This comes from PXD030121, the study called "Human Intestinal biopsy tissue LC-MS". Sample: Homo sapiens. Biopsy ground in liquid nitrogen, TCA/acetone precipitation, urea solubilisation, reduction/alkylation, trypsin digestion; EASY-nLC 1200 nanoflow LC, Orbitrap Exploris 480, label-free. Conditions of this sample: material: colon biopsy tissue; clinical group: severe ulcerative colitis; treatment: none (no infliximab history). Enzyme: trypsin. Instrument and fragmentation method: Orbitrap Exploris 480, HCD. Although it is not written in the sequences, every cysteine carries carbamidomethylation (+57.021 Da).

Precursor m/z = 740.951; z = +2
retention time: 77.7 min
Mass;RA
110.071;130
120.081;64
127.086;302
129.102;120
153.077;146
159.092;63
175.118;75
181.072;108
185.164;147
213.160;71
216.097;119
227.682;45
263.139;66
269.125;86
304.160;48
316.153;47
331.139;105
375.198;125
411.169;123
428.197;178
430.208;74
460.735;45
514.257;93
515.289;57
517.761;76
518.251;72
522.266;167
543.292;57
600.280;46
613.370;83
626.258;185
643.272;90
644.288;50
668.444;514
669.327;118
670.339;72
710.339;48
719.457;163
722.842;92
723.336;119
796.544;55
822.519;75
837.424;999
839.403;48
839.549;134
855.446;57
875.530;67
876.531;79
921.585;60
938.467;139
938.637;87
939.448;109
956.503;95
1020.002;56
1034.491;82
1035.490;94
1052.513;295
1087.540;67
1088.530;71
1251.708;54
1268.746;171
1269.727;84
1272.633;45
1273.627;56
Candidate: LVSGWVK[+43.0058]PIIIGR
Confidence: tentative
Not ruled out: none
Precursor neutral mass: 1479.887 Da
Assignments:
175.12  y1
668.44  y6
839.55  y7
1268.75  y11
213.16  b2
543.29  b5
822.52  y7-NH3
921.59  y8-NH3
1251.71  y11-NH3
185.16  a2
159.09  imm. W